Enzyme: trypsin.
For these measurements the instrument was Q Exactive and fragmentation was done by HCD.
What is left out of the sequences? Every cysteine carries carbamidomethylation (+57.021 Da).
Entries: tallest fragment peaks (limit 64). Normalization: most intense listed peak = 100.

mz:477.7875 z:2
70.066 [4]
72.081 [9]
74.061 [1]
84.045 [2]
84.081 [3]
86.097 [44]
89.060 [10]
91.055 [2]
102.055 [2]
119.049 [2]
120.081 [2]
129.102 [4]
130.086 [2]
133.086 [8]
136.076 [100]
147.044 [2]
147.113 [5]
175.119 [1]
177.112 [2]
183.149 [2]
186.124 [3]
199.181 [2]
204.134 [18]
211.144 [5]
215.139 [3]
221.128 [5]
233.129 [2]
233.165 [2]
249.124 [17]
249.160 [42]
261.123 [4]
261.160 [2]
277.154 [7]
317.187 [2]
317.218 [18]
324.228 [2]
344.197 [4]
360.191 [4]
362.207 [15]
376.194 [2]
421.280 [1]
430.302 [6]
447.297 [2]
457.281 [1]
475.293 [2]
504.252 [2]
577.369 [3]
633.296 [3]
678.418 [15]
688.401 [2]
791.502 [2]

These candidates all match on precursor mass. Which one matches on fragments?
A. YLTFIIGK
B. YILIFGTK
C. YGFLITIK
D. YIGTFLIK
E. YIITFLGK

Best fit: A
How many b and y ions does each candidate match? 8 for A, 4 for B, 2 for C, 4 for D and 6 for E.

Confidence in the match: 99%
Peak labels: imm T 74.061; imm K-17 84.081; imm L/I 86.097; imm F 120.081; y1-18 129.102; y1-17 130.086; imm Y 136.076; y1 147.113; y2-18 186.124; y2 204.134; internal LT 215.139; internal TF-28 221.128; internal FI-28 233.165; internal TF 249.124; a2 249.160; internal FI 261.160; b2 277.154; y3 317.218; internal LTF-18 344.197; b3-18 360.191; internal LTF 362.207; y4 430.302; internal LTFI 475.293; y5 577.369; y6 678.418; y7 791.502